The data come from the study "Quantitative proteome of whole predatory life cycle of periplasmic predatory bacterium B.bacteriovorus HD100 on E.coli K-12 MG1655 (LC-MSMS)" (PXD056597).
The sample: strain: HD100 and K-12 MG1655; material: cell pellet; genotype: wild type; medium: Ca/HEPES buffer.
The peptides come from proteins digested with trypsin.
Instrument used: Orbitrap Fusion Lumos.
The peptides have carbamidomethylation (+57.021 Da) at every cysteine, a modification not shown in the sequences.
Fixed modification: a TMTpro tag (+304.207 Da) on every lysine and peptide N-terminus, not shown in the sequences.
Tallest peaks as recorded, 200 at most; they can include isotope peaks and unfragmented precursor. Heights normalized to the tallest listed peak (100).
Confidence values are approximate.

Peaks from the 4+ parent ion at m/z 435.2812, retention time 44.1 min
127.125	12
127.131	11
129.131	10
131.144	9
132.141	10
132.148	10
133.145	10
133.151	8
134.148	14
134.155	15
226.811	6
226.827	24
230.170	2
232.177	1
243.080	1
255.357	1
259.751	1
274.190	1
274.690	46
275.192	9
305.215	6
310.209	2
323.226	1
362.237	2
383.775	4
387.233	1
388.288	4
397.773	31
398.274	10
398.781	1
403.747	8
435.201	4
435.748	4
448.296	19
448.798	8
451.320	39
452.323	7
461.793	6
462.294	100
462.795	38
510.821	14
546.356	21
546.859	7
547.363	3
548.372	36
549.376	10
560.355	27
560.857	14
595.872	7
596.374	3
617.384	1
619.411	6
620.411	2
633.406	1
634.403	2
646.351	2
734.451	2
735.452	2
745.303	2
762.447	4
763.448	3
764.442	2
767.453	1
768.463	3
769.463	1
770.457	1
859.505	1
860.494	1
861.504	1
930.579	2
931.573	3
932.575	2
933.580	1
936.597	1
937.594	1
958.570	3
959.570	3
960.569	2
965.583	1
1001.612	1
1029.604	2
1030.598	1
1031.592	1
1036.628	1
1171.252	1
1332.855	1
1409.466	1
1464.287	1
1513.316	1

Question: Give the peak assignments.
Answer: 462.294: b3++ | 274.690: y2++ | 451.320: y1+ | 462.795: b3++ isotope | 548.372: y2+ | 397.773: b2++ | 560.355: b5++ | 134.155: tag reporter | 560.857: b5++ isotope | 510.821: b4++ | 134.148: tag reporter | 127.125: tag reporter | 127.131: tag reporter | 129.131: tag reporter | 549.376: y2+ isotope | 133.145: tag reporter | 132.148: tag reporter | 132.141: tag reporter | 398.274: b2++ isotope | 275.192: y2++ isotope | 131.144: tag reporter | 133.151: tag reporter | 595.872: b6++ | 452.323: y1+ isotope | 619.411: y3+ | 305.215: tag ion | 596.374: b6++ isotope | 310.209: y3++ | 620.411: y3+ isotope | 362.237: b1+

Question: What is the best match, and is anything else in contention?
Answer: GKEPVAPK
Confidence in the match: high, 99%
Also possible: none

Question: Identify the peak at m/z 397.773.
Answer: The peak at m/z 397.773 belongs to b2++, i.e. the first 2 residues (GK), charge 2+.

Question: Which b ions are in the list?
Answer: b1, b2, b3, b4, b5 and b6.

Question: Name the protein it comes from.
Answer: Citrate synthase (citZ, Q6MQB4), residues 147 to 154.

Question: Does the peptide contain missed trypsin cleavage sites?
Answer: Cleavage was missed after K2, for a total of 1.